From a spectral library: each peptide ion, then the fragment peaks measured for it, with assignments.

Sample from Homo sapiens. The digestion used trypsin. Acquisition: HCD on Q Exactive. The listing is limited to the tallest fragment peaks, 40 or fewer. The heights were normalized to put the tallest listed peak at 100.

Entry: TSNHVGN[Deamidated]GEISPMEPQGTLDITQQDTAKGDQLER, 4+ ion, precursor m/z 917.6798
110.071	14	Imm-H
115.086	18	?
129.101	9	?
153.101	16	?
175.118	16	y1
201.104	22	internal PM-CO
226.117	22	internal PQ
229.098	19	internal PM
358.140	29	internal PME
412.191	12	a4
440.186	16	b4
445.172	8	internal SPME
539.255	16	b5
540.243	11	b11-H2O²⁺
545.301	21	y4
549.244	15	b11²⁺
597.770	10	b12²⁺
612.296	10	internal PQGTLD
663.289	8	b13²⁺
711.301	8	b7
717.349	19	y6
727.811	50	b14²⁺
738.701	85	y20³⁺
745.362	8	y13²⁺
845.445	9	y7
857.750	51	y23³⁺
886.758	14	y24³⁺
897.365	29	b9
913.428	12	p-NH3⁴⁺
913.679	12	p-NH3⁴⁺ isotope
915.962	11	y16²⁺
994.992	23	y18²⁺
1010.448	24	b10
1017.526	13	y9
1079.470	17	b11-H2O
1097.480	41	b11
1099.509	13	?
1107.548	100	y20²⁺
1286.115	15	y23²⁺
1454.616	21	b14
Match confidence: 0.95